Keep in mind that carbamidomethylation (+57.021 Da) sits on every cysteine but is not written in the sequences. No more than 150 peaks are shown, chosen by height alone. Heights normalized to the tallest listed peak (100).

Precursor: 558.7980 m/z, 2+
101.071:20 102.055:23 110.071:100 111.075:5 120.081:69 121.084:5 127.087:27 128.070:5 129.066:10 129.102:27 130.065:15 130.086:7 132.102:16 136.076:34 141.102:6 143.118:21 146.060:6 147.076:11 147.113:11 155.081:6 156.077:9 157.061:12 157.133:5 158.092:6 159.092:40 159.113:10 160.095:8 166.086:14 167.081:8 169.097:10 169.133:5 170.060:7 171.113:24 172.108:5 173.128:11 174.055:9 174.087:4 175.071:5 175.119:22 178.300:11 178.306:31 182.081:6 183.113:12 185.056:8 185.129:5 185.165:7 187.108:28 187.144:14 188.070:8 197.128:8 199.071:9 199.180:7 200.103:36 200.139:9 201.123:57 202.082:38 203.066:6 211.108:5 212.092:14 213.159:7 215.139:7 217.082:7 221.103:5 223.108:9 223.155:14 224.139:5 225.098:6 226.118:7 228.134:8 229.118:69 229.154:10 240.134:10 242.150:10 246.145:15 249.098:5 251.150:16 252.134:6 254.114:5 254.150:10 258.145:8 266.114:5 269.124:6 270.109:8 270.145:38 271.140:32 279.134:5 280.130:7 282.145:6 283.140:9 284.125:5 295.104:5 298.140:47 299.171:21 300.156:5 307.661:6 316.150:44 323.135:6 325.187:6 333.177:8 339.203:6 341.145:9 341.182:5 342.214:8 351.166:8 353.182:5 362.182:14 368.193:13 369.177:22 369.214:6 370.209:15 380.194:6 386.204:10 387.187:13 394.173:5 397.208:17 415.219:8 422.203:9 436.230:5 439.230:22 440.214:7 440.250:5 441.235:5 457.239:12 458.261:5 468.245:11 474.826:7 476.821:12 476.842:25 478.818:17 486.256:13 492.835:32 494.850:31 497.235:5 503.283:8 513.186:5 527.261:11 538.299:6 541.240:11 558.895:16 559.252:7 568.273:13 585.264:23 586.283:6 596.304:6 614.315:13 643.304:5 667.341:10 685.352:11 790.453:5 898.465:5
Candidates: {"VESVAQAVSNL": "99%"}
Chemical formula: C47H81N13O18
Calculated mass: 1115.5823 Da
Error: -0.7 ppm
Explained intensity: 26%
Cleavages seen: 9 of 10
Taxon: Scylla paramamosain
Measured neutral mass: 1115.581 Da
Cleavage: one end was not made by the enzyme
Residues whose order the peaks leave open: V1-E2
Assignments:
132.10  y(1)
246.15  y(2)
333.18  y(3)
503.28  y(5)
229.12  b(2)
316.15  b(3)
415.22  b(4)
486.26  b(5)
614.32  b(6)
685.35  b(7)
228.13  y(2)-H2O
211.11  b(2)-H2O
298.14  b(3)-H2O
397.21  b(4)-H2O
468.25  b(5)-H2O
596.30  b(6)-H2O
667.34  b(7)-H2O
201.12  a(2)
458.26  a(5)
240.13  internal SVA-H2O
258.15  internal SVA
271.14  internal AQA
299.17  internal VAQ
370.21  internal VAQA
386.20  internal SVAQ
387.19  internal ESVA
101.07  immonium Q
102.06  immonium E

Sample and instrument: The sample analysed here came from Scylla paramamosain. Protein digestion was performed with trypsin. Instrument: Orbitrap Fusion Lumos (fragmentation by HCD).